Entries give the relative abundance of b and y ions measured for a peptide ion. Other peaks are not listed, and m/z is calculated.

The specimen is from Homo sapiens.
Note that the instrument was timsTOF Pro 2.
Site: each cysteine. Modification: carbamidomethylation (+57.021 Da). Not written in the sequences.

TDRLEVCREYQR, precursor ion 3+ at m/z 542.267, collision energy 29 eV
303.178 29 y2
308.158 38 b5 2+
357.693 11 b6 2+
373.183 47 b3
376.196 40 y5 2+
456.211 10 y6 2+
466.241 46 y3
486.267 35 b4
505.745 63 y7 2+
515.759 100 b8 2+
570.267 39 y8 2+
580.280 52 b9 2+
595.283 40 y4
615.310 58 b5
626.809 46 y9 2+
661.812 18 b10 2+
714.378 29 b6
725.841 11 b11 2+
751.385 9 y5
762.373 26 y11 2+
874.409 9 b7

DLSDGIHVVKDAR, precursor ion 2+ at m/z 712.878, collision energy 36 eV
246.156 35 y2
431.177 14 b4
488.199 100 b5
489.278 26 y4
588.346 84 y5
687.415 49 y6
738.342 88 b7
824.474 27 y7
837.410 13 b8
936.479 49 b9
1064.573 14 b10
1179.600 14 b11
1196.638 16 y11

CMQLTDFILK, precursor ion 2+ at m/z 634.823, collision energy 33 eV
260.197 82 y2
292.078 100 b2
373.281 62 y3
420.137 74 b3
520.349 73 y4
533.221 12 b4
634.269 38 b5
635.376 51 y5
736.424 61 y6
849.508 52 y7
896.364 32 b7
977.567 30 y8
1108.607 66 y9

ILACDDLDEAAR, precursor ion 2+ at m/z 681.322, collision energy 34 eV
227.175 100 b2
298.213 30 b3
317.193 53 y3
446.236 31 y4
561.263 77 y5
573.270 42 b5
674.347 58 y6
789.374 44 y7
904.401 44 y8
916.408 42 b8
1064.431 42 y9
1135.468 54 y10
1248.552 36 y11